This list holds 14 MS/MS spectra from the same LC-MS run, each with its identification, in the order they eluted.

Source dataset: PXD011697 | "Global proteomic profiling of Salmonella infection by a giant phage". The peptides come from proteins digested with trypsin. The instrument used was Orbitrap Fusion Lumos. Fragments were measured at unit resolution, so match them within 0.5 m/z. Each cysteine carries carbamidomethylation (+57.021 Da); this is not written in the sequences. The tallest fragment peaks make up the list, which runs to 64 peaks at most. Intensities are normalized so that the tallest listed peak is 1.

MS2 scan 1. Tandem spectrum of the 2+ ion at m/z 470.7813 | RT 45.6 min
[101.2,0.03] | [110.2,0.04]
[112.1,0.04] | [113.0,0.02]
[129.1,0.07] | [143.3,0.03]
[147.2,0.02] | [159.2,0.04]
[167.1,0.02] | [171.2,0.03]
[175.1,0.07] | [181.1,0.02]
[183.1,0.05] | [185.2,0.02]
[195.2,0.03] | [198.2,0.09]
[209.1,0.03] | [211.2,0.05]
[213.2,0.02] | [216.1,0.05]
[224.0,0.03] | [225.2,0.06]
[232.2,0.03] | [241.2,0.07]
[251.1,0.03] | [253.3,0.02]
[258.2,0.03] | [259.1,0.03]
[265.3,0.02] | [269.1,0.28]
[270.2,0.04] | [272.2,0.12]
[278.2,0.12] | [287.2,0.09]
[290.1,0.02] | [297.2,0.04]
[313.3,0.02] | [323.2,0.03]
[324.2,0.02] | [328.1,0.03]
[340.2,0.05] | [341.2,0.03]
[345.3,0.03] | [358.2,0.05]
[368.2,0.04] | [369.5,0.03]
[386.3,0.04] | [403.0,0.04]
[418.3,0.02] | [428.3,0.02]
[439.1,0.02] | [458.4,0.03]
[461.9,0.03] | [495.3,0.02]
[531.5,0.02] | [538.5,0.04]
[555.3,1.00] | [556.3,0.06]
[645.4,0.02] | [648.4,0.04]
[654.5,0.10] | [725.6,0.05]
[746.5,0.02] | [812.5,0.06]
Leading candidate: GASAVPLIGR
Certainty: 99%
Modifications: none | Chemical formula: C41H73N13O12 | Bonds covered: 8 of 9 | Precursor neutral mass: 939.548 Da
Fragment ions: 175.1 = y1 | 232.2 = y2 | 345.3 = y3 | 458.4 = y4 | 555.3 = y5 | 278.2 = y5²⁺ | 654.5 = y6 | 725.6 = y7 | 812.5 = y8 | 129.1 = b2 | 216.1 = b3 | 287.2 = b4 | 386.3 = b5 | 198.2 = b3-H2O | 269.1 = b4-H2O | 368.2 = b5-H2O | 259.1 = a4 | 358.2 = a5 | 556.3 = y5 M+1

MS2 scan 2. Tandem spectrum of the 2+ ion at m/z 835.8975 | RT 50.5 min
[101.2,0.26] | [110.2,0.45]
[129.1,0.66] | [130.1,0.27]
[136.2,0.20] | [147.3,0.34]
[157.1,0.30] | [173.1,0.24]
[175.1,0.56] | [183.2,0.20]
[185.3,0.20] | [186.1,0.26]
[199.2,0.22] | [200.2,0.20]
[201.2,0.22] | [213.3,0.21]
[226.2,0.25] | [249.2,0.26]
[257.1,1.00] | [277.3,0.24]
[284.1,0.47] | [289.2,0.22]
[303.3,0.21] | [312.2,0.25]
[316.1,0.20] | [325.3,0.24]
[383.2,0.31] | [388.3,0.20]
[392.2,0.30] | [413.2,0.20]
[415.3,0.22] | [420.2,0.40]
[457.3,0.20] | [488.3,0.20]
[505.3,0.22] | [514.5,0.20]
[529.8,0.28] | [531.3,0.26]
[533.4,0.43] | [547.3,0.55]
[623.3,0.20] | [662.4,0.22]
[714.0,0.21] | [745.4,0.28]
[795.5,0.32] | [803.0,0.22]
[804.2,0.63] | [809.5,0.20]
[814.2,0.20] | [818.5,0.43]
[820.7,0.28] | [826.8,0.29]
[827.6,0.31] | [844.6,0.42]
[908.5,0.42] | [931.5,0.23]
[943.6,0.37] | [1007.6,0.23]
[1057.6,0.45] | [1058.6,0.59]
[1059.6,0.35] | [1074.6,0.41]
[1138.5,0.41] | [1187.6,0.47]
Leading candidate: AGQYLMVVM[Oxidation]DERDK
Certainty: 99%
Modifications: oxidation on M9 | Chemical formula: C70H115N19O24S2 | Bonds covered: 10 of 13 | Precursor neutral mass: 1669.780 Da
Fragment ions: 147.3 = y1 | 547.3 = y4 | 662.4 = y5 | 809.5 = y6 | 908.5 = y7 | 1007.6 = y8 | 1138.5 = y9 | 129.1 = b2 | 257.1 = b3 | 420.2 = b4 | 533.4 = b5 | 745.4 = b7-H2O | 101.2 = a2 | 392.2 = a4 | 505.3 = a5 | 826.8 = prec-H2O²⁺ | 136.2 = imm. Y

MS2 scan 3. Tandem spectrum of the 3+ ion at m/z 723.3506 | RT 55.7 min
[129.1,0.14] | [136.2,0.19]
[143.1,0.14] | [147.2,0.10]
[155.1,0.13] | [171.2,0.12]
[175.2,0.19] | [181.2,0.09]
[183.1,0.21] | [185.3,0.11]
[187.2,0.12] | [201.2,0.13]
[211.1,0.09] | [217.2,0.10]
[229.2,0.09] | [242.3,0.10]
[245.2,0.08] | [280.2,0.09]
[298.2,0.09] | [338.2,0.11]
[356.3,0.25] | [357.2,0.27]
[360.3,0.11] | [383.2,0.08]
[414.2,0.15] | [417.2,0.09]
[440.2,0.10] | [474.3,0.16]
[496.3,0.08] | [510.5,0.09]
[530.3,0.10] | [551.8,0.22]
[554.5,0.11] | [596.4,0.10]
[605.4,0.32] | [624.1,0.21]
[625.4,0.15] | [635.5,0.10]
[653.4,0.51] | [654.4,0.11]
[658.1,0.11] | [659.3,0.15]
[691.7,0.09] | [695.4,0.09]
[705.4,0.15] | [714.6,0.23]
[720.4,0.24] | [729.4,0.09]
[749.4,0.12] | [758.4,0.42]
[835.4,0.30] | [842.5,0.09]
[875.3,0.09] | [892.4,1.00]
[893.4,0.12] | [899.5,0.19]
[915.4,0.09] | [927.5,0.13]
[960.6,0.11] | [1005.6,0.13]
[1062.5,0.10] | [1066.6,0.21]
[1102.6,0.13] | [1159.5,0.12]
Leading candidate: KAGVPTVPGSDGPLGDDMNANR
Certainty: 99%
Modifications: none | Chemical formula: C89H146N28O33S | Bonds covered: 14 of 21 | Precursor neutral mass: 2167.030 Da
Fragment ions: 175.2 = y1 | 360.3 = y3 | 474.3 = y4 | 605.4 = y5 | 720.4 = y6 | 835.4 = y7 | 892.4 = y8 | 1005.6 = y9 | 1102.6 = y10 | 551.8 = y10²⁺ | 1159.5 = y11 | 758.4 = y15²⁺ | 129.1 = b3²⁺ | 356.3 = b4 | 554.5 = b6 | 653.4 = b7 | 1066.6 = b12 | 183.1 = b2-NH3 | 338.2 = b4-H2O | 635.5 = b7-H2O | 496.3 = b11-H2O²⁺ | 625.4 = a7 | 654.4 = b7 M+1 | 893.4 = y8 M+1

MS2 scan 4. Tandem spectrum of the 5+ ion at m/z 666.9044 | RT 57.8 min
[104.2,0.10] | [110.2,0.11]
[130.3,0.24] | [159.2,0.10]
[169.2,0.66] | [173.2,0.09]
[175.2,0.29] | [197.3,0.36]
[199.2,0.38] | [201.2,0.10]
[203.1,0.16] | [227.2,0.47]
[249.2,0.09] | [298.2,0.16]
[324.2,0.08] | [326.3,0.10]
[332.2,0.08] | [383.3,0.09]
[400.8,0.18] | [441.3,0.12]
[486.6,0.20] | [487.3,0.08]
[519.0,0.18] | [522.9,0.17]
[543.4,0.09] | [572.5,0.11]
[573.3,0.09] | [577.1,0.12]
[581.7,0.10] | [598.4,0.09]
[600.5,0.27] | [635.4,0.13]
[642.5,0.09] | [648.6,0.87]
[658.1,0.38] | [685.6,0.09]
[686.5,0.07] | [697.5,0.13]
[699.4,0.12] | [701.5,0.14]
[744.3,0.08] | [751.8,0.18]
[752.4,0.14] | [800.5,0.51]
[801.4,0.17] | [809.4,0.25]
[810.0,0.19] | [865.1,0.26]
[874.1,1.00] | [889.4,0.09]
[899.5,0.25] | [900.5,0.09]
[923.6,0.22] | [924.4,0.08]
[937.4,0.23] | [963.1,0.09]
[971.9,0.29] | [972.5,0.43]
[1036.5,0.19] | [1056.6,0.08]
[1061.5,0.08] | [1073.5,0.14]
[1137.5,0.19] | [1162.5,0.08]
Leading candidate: MAEENKWTATPEPVEDTSDYHVTTSQHAR
Certainty: 99%
Modifications: none | Chemical formula: C141H212N40O52S | Bonds covered: 19 of 28 | Precursor neutral mass: 3329.486 Da
Fragment ions: 175.2 = y1 | 383.3 = y3 | 598.4 = y5 | 699.4 = y6 | 800.5 = y7 | 400.8 = y7²⁺ | 899.5 = y8 | 519.0 = y9²⁺ | 600.5 = y10²⁺ | 658.1 = y11²⁺ | 701.5 = y12²⁺ | 809.4 = y14²⁺ | 874.1 = y15²⁺ | 923.6 = y16²⁺ | 971.9 = y17²⁺ | 648.6 = y17³⁺ | 203.1 = b2 | 332.2 = b3 | 889.4 = b7 | 1061.5 = b9 | 581.7 = b10²⁺ | 1036.5 = y9 or y18²⁺ | 104.2 = imm. M | 110.2 = imm. H | 159.2 = imm. W | 801.4 = y7 M+1 | 900.5 = y8 M+1

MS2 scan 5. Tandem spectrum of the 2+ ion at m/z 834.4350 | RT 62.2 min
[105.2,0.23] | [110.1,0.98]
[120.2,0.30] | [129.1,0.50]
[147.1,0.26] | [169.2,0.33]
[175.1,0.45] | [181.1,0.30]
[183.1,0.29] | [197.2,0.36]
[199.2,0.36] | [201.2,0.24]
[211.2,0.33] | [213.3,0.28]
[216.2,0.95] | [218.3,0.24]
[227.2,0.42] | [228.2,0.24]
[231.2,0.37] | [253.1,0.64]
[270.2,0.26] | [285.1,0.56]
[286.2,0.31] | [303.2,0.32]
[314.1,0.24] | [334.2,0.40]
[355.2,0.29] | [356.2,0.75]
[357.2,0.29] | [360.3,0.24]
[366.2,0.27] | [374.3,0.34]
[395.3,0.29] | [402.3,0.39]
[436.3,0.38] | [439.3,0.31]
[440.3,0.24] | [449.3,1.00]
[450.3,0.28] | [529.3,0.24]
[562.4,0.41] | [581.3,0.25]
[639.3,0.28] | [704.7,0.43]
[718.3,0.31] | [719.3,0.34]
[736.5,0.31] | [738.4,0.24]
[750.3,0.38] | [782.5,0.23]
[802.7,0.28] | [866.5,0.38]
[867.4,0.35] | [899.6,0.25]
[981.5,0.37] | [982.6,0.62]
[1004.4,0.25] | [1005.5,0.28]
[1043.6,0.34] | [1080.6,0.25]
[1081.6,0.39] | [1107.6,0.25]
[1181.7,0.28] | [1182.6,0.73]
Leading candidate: SQSAITVDQVTVTYR
Certainty: 99%
Modifications: none | Chemical formula: C71H118N20O26 | Bonds covered: 11 of 14 | Precursor neutral mass: 1666.855 Da
Fragment ions: 175.1 = y1 | 439.3 = y3 | 639.3 = y5 | 738.4 = y6 | 866.5 = y7 | 981.5 = y8 | 1080.6 = y9 | 1181.7 = y10 | 216.2 = b2 | 303.2 = b3 | 374.3 = b4 | 802.7 = b8 | 199.2 = b2-NH3 | 285.1 = b3-H2O | 356.2 = b4-H2O

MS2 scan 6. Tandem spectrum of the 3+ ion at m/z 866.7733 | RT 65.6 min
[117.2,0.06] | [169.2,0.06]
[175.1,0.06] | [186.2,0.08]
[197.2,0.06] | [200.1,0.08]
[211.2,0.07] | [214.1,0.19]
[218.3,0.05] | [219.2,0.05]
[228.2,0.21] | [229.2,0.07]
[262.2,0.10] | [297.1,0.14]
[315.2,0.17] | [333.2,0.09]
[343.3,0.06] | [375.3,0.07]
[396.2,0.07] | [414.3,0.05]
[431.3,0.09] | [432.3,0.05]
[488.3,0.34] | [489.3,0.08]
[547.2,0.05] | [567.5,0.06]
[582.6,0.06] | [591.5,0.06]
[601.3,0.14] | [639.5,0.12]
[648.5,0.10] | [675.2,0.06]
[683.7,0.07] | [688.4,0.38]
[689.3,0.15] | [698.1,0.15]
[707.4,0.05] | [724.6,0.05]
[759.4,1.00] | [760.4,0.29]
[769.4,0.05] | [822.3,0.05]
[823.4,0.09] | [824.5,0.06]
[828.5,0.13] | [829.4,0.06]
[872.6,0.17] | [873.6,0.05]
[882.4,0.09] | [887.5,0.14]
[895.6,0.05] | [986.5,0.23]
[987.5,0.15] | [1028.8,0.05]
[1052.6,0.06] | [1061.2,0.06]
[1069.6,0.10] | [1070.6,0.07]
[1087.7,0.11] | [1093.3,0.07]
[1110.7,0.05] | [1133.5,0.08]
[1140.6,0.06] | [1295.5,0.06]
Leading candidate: VNTVEERPGGAANVAM[Oxidation]NIASLGANAR
Certainty: 99%
Modifications: oxidation on M16 | Chemical formula: C106H180N36O38S | Bonds covered: 18 of 25 | Precursor neutral mass: 2597.298 Da
Fragment ions: 175.1 = y1 | 431.3 = y4 | 488.3 = y5 | 601.3 = y6 | 688.4 = y7 | 759.4 = y8 | 872.6 = y9 | 986.5 = y10 | 1133.5 = y11 | 567.5 = y11²⁺ | 1028.8 = y21²⁺ | 1093.3 = y22²⁺ | 214.1 = b2 | 315.2 = b3 | 828.5 = b7 | 1110.7 = b11 | 591.5 = b12²⁺ | 1295.5 = b13 | 648.5 = b13²⁺ | 698.1 = b14²⁺ | 228.2 = y2-H2O | 343.3 = y3-NH3 | 297.1 = b3-H2O | 396.2 = b4-H2O | 639.5 = b13-H2O²⁺ | 186.2 = a2 | 489.3 = y5 M+1 | 689.3 = y7 M+1 | 760.4 = y8 M+1 | 829.4 = b7 M+1 | 873.6 = y9 M+1 | 987.5 = y10 M+1

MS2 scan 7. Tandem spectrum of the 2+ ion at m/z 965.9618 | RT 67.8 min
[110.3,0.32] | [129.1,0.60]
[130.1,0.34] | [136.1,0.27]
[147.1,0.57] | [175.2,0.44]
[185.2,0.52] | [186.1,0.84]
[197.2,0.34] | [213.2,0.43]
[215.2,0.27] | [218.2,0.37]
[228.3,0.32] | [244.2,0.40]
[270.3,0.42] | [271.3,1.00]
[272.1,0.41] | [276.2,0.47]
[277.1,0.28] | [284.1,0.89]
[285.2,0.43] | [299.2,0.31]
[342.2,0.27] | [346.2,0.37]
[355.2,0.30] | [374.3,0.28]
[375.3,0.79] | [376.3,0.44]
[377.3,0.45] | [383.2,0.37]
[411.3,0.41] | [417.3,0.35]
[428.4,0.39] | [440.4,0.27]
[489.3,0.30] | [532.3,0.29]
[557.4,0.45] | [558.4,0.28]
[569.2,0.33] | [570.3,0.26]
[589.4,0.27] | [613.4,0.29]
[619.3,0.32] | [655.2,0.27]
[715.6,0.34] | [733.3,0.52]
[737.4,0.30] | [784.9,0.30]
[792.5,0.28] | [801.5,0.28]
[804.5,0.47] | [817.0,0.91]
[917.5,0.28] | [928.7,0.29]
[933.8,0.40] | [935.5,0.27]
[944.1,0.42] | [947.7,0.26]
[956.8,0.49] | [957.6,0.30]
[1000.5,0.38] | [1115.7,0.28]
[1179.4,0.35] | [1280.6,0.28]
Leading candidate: GAGLPDGLADM[Oxidation]LANSDAGAAK
Certainty: 99%
Modifications: oxidation on M11 | Chemical formula: C79H131N23O31S | Bonds covered: 12 of 20 | Precursor neutral mass: 1929.909 Da
Fragment ions: 147.1 = y1 | 218.2 = y2 | 346.2 = y4 | 417.3 = y5 | 532.3 = y6 | 619.3 = y7 | 733.3 = y8 | 917.5 = y10 | 1179.4 = y12 | 817.0 = y17²⁺ | 129.1 = b2 | 186.1 = b3 | 299.2 = b4 | 956.8 = prec-H2O²⁺

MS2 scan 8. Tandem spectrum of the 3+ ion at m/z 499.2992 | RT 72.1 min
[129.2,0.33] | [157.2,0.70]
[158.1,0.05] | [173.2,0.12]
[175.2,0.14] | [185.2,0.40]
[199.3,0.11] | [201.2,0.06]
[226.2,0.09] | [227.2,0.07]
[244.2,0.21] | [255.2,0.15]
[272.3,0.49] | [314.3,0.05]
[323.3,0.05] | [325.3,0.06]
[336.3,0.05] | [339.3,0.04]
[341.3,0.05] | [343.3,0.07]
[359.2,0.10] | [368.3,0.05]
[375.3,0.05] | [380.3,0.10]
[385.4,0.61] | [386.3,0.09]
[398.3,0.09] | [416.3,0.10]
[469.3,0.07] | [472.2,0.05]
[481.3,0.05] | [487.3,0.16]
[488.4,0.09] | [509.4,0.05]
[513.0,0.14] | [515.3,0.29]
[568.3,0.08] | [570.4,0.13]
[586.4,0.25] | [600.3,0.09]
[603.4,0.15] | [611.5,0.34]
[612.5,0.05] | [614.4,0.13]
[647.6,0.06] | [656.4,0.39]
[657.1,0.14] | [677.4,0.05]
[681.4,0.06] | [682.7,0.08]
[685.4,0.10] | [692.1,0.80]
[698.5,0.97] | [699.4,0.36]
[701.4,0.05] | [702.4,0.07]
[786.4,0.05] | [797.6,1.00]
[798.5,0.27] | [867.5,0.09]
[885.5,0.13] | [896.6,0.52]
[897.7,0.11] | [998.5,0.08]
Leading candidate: LAGDDKVVSLIIPR
Certainty: 99%
Modifications: none | Chemical formula: C67H118N18O20 | Bonds covered: 12 of 13 | Precursor neutral mass: 1494.876 Da
Fragment ions: 175.2 = y1 | 272.3 = y2 | 385.4 = y3 | 611.5 = y5 | 698.5 = y6 | 797.6 = y7 | 896.6 = y8 | 513.0 = y9²⁺ | 570.4 = y10²⁺ | 656.4 = y12²⁺ | 692.1 = y13²⁺ | 185.2 = b2 | 472.2 = b5 | 600.3 = b6 | 885.5 = b9 | 998.5 = b10 | 255.2 = y2-NH3 | 368.3 = y3-NH3 | 481.3 = y4-NH3 | 647.6 = y12-H2O²⁺ | 157.2 = a2 or y1-H2O | 386.3 = y3 M+1 | 612.5 = y5 M+1 | 897.7 = y8 M+1

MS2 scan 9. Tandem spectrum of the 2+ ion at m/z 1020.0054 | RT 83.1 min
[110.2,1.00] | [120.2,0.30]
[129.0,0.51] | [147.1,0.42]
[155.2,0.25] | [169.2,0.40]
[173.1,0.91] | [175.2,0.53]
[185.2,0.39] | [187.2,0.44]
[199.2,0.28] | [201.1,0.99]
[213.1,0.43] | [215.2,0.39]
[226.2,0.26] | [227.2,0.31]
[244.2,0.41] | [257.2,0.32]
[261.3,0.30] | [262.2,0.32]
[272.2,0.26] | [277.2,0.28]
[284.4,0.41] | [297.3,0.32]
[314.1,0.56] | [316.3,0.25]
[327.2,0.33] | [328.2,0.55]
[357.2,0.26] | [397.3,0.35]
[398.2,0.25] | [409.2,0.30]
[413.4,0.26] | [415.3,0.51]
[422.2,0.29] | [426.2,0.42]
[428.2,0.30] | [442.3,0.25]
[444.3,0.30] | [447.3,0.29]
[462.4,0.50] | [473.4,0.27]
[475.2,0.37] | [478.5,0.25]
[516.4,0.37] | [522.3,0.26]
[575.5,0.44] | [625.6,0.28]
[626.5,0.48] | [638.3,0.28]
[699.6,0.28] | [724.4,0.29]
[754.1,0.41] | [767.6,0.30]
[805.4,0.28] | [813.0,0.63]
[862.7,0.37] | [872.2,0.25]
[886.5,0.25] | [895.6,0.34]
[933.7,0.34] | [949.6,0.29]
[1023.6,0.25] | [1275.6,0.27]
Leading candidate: TVLTPDDFQGENFISLSR
Certainty: 90%
Modifications: none | Chemical formula: C90H139N23O31 | Bonds covered: 7 of 17 | Precursor neutral mass: 2037.996 Da
Fragment ions: 175.2 = y1 | 262.2 = y2 | 462.4 = y4 | 575.5 = y5 | 813.0 = y14²⁺ | 201.1 = b2 | 314.1 = b3 | 415.3 = b4 | 357.2 = y3-H2O | 444.3 = y4-H2O | 397.3 = b4-H2O | 724.4 = b7-H2O | 173.1 = a2 | 120.2 = imm. F

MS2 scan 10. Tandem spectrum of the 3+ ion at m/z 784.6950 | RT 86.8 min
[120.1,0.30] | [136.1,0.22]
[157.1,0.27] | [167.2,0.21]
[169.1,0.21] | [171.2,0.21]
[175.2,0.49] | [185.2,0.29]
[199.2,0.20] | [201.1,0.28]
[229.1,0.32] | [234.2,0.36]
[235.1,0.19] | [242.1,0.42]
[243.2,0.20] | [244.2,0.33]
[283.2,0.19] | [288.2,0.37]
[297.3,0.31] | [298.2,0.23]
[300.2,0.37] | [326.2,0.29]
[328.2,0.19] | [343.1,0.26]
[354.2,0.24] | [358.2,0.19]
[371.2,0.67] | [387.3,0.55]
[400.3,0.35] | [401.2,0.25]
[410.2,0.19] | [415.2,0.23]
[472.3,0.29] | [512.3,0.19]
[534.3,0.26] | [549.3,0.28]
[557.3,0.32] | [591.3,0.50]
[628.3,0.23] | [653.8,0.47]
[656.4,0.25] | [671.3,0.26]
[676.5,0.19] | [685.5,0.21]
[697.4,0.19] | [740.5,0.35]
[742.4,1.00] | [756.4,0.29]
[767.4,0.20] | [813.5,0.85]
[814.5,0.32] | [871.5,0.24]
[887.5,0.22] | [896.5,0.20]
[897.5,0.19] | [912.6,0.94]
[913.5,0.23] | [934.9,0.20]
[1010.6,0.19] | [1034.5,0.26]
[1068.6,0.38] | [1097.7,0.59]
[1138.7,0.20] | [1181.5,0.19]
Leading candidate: GNQALVEECVAFYEAHFPDR
Certainty: 99%
Modifications: only the fixed ones | Chemical formula: C104H150N28O33S | Bonds covered: 13 of 19 | Precursor neutral mass: 2351.063 Da
Fragment ions: 175.2 = y1 | 387.3 = y3 | 534.3 = y4 | 671.3 = y5 | 742.4 = y6 | 871.5 = y7 | 1034.5 = y8 | 1181.5 = y9 | 676.5 = y11²⁺ | 756.4 = y12²⁺ | 934.9 = y15²⁺ | 300.2 = b3 | 371.2 = b4 | 157.1 = y1-H2O | 354.2 = b4-NH3 | 120.1 = imm. F | 136.1 = imm. Y

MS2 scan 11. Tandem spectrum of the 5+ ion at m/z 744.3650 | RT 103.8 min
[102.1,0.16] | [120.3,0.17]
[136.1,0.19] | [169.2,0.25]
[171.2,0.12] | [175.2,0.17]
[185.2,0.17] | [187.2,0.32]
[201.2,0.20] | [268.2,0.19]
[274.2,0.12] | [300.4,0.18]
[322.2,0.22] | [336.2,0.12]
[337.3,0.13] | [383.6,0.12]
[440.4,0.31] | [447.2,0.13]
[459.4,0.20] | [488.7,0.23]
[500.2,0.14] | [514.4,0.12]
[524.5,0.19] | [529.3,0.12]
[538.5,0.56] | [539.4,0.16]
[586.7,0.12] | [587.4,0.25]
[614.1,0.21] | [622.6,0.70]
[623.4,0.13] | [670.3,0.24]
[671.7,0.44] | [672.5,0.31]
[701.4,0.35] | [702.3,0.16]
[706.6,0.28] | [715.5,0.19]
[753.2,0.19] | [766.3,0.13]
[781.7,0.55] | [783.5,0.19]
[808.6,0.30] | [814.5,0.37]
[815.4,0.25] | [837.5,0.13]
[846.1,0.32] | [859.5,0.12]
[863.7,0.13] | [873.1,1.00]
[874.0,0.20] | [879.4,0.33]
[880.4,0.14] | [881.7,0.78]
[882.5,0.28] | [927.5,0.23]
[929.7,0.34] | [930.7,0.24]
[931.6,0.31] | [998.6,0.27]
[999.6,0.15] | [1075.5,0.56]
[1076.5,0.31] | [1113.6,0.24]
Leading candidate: M[Oxidation]QTHHDLPVPAVSEGELVAEGYDLDALLNQHFR
Certainty: 99%
Modifications: oxidation on M1 | Chemical formula: C163H249N45O53S | Bonds covered: 22 of 32 | Precursor neutral mass: 3716.789 Da
Fragment ions: 175.2 = y1 | 322.2 = y2 | 459.4 = y3 | 587.4 = y4 | 701.4 = y5 | 814.5 = y6 | 927.5 = y7 | 998.6 = y8 | 1113.6 = y9 | 781.7 = y13²⁺ | 846.1 = y14²⁺ | 881.7 = y15²⁺ | 514.4 = b4 | 766.3 = b6 | 383.6 = b6²⁺ | 879.4 = b7 | 440.4 = b7²⁺ | 488.7 = b8²⁺ | 1075.5 = b9 | 538.5 = b9²⁺ | 622.6 = b11²⁺ | 715.5 = b13²⁺ | 808.6 = b15²⁺ | 873.1 = b16²⁺ | 929.7 = b17²⁺ | 671.7 = y11²⁺ or b12²⁺ | 120.3 = imm. F | 136.1 = imm. Y | 702.3 = y5 M+1 | 815.4 = y6 M+1 | 880.4 = b7 M+1 | 999.6 = y8 M+1 | 1076.5 = b9 M+1

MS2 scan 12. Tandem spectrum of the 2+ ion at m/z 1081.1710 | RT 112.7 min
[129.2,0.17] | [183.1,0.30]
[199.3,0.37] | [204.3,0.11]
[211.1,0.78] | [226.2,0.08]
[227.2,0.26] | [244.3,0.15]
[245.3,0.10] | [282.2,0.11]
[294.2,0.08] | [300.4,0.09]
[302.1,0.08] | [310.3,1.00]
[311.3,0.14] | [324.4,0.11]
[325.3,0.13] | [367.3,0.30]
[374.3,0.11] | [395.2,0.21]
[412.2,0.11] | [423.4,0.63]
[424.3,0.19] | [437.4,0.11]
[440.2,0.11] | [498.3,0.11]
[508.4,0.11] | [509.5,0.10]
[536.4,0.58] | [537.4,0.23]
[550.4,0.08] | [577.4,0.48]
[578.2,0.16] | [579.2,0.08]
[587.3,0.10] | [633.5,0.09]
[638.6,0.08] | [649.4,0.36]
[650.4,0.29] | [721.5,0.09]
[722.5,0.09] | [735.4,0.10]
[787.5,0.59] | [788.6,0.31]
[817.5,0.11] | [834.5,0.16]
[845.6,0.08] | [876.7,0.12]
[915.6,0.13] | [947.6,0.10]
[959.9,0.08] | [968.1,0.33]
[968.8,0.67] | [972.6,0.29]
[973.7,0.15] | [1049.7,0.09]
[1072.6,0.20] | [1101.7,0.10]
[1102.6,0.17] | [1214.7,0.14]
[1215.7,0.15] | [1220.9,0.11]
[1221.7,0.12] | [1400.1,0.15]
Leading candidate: LIPLVILNALEGKPLPIYGK
Certainty: 99%
Modifications: none | Chemical formula: C105H177N23O25 | Bonds covered: 14 of 19 | Precursor neutral mass: 2160.327 Da
Fragment ions: 204.3 = y2 | 367.3 = y3 | 577.4 = y5 | 787.5 = y7 | 915.6 = y8 | 972.6 = y9 | 1101.7 = y10 | 1214.7 = y11 | 968.1 = y18²⁺ | 227.2 = b2 | 324.4 = b3 | 437.4 = b4 | 536.4 = b5 | 649.4 = b6 | 876.7 = b8 | 947.6 = b9 | 129.2 = y1-H2O | 199.3 = a2 | 508.4 = a5 | 537.4 = b5 M+1 | 788.6 = y7 M+1 | 973.7 = y9 M+1

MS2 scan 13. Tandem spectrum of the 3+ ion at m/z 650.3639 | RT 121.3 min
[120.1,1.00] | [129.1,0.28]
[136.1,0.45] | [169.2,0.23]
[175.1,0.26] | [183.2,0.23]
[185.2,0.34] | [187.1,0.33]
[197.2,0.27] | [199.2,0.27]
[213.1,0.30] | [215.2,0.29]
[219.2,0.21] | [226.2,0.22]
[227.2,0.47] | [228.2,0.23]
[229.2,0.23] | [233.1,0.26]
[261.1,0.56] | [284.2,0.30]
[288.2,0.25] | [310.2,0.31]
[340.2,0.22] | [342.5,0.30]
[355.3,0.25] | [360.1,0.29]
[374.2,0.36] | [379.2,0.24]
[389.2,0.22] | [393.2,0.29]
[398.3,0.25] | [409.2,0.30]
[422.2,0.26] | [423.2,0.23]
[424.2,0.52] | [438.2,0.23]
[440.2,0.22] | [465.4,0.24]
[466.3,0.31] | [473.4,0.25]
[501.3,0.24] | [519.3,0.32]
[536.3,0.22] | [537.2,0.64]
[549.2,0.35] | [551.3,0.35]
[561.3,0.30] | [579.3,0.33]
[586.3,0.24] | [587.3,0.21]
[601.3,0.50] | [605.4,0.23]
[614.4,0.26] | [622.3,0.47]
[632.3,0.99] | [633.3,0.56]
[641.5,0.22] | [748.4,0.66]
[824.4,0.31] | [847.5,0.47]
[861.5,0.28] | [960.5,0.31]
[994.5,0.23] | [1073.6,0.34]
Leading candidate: LTEGASILGLFVM[Oxidation]GALVNK
Certainty: 90%
Modifications: oxidation on M13 | Chemical formula: C88H149N21O26S | Bonds covered: 9 of 18 | Precursor neutral mass: 1948.070 Da
Fragment ions: 261.1 = y2 | 360.1 = y3 | 473.4 = y4 | 601.3 = y6 | 748.4 = y7 | 847.5 = y8 | 424.2 = y8²⁺ | 994.5 = y9 | 215.2 = b2 | 422.2 = b9²⁺ | 129.1 = y1-H2O | 197.2 = b2-H2O | 187.1 = a2 | 120.1 = imm. F

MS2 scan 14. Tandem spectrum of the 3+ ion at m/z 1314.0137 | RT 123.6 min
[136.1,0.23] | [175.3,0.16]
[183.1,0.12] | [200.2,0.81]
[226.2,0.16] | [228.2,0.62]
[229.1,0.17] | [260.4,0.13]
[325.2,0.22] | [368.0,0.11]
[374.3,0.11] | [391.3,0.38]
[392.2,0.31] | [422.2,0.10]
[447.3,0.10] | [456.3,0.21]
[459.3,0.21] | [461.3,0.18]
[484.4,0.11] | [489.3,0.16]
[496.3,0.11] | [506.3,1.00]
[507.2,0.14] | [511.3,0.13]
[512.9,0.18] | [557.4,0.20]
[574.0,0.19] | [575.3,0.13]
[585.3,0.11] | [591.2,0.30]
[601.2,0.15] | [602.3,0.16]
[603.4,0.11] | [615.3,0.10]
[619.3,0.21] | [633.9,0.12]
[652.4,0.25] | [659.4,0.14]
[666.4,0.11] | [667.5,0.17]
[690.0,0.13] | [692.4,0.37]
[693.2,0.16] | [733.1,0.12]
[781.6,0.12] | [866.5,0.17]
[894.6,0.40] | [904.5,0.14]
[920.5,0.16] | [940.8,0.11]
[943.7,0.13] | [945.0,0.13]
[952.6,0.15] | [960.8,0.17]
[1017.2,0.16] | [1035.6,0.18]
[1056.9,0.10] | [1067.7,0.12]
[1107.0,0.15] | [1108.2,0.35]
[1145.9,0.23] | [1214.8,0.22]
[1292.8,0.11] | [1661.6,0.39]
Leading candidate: NLYDLPPEEAKEIPQVAGSLEEALNALDLDREFLK
Certainty: 90%
Modifications: none | Chemical formula: C176H279N43O59 | Bonds covered: 13 of 34 | Precursor neutral mass: 3939.019 Da
Fragment ions: 260.4 = y2 | 692.4 = y5 | 920.5 = y7 | 1035.6 = y8 | 667.5 = y11²⁺ | 945.0 = y16²⁺ | 659.4 = y17³⁺ | 1017.2 = y18²⁺ | 1214.8 = y22²⁺ | 1661.6 = y30²⁺ | 1108.2 = y30³⁺ | 1145.9 = y31³⁺ | 228.2 = b2 | 391.3 = b3 | 506.3 = b4 | 619.3 = b5 | 489.3 = b4-NH3 | 602.3 = b5-NH3 | 200.2 = a2 | 136.1 = imm. Y | 507.2 = b4 M+1